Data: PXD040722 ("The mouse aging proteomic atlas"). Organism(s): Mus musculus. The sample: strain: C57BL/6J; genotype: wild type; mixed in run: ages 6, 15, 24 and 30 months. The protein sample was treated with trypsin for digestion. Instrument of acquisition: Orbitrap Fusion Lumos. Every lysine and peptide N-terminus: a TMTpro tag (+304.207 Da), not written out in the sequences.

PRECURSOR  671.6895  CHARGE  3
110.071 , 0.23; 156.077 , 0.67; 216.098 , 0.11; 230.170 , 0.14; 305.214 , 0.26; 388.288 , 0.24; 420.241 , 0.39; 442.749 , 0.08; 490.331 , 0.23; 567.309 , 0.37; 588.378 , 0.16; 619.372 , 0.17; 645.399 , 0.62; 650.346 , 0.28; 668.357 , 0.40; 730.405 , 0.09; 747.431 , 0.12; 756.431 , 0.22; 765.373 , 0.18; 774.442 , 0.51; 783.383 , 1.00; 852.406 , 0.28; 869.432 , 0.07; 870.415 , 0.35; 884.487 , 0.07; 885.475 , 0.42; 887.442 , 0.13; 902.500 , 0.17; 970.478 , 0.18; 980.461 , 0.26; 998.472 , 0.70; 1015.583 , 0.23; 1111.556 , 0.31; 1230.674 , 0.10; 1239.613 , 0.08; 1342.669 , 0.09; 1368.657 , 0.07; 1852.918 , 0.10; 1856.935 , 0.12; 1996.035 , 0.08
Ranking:
- DFTDSQLQEGKH [99%]
Explained intensity: 90%; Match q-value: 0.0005; Protein: Transgelin (Tagln, P37804); Protein's organism: Mus musculus; Peptide ends: one end was not made by the enzyme; Stretches of unproven order: none
Annotation: 110.071 (immonium H); 156.077 (y1); 216.098 (internal-SQ); 305.214 (cleaved tag); 420.241 (b1); 442.749 (y5-H2O²⁺); 490.331 (internal-GK); 567.309 (b2); 588.378 (y2); 619.372 (internal-EGK); 645.399 (y3); 650.346 (b3-H2O); 668.357 (b3); 747.431 (internal-QEGK); 756.431 (y4-H2O); 765.373 (b4-H2O); 774.442 (y4); 783.383 (b4); 852.406 (b5-H2O); 870.415 (b5); 884.487 (y5-H2O); 885.475 (y5-NH3); 902.500 (y5); 970.478 (a6); 980.461 (b6-H2O); 998.472 (b6); 1015.583 (y6); 1111.556 (b7); 1230.674 (y8); 1239.613 (b8); 1368.657 (b9)